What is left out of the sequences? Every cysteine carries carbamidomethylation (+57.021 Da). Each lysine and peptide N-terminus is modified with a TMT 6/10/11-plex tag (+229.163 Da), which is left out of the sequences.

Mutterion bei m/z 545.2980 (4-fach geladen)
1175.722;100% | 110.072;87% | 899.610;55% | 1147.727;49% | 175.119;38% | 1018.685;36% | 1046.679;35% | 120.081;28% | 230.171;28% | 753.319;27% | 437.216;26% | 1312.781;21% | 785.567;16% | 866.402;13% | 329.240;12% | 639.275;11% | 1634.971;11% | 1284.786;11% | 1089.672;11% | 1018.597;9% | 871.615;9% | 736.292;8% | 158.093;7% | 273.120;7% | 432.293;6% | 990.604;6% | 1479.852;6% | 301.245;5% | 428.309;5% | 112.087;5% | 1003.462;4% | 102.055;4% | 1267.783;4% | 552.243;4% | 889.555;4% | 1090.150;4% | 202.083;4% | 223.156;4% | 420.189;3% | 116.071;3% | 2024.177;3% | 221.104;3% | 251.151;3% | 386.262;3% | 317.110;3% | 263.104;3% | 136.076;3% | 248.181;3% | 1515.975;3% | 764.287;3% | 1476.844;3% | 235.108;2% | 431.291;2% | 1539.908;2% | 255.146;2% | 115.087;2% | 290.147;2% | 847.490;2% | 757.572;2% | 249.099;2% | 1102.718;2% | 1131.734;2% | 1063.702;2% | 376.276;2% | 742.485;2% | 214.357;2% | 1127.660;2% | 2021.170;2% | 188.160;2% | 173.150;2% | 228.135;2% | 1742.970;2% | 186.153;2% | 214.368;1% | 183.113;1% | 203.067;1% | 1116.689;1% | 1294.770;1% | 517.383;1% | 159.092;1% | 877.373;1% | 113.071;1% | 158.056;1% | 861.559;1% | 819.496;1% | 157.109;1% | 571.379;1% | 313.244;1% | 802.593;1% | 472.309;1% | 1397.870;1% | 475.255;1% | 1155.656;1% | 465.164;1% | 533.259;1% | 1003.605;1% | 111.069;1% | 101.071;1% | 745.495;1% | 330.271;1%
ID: VVKNFEHLNSDFDR (near certain)
Formula: C92[13C]8H154N24[15N]2O28
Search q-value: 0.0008
Species: Homo sapiens
Measured neutral mass: 2177.163 Da
Order not shown by the fragments: none
Annotation: 102.055 E immonium, 110.072 H immonium, 112.087 R-NH3 immonium, 120.081 F immonium, 157.109 y1-H2O+, 158.093 y1-NH3+, 175.119 y1+, 202.083 internal NS, 203.067 internal SD, 223.156 internal HL-CO, 228.135 internal LN, 230.171 whole tag, 235.108 internal DF-CO, 251.151 internal HL, 263.104 internal DF, 273.120 y2-NH3+, 290.147 y2+, 301.245 a1+, 317.110 internal NSD, 329.240 b1+, 420.189 y3-NH3+, 428.309 b2+, 437.216 y3+, 465.164 internal SDFD, 472.309 internal KN, 552.243 y4+, 571.379 internal VKN, 639.275 y5+, 736.292 y6-NH3+, 753.319 y6+, 757.572 a3+, 785.567 b3+, 866.402 y7+, 871.615 a4+, 899.610 b4+, 1003.462 y8+, 1018.685 a5+, 1046.679 b5+, 1147.727 a6+, 1175.722 b6+, 1284.786 a7+, 1294.770 b7-H2O+, 1312.781 b7+, 1539.908 b9+

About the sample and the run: Sample: Homo sapiens. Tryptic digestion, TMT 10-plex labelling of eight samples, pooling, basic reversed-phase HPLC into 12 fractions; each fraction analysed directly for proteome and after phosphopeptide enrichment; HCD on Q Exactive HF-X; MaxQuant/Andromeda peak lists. Sample conditions: strain: iPSC line with NKX2-1 GFP and SFTPC tdTomato reporters; material: iPSC-derived alveolar epithelial type 2 cells; genotype: doxycycline-inducible KRAS G12D in AAVS1; extract: whole proteome; tmt mix: doxycycline vs vehicle. Digested with trypsin. Acquired on Q Exactive HF-X. Peaks come from MaxQuant's processed lists, in which most multiply charged fragments are given as 1+.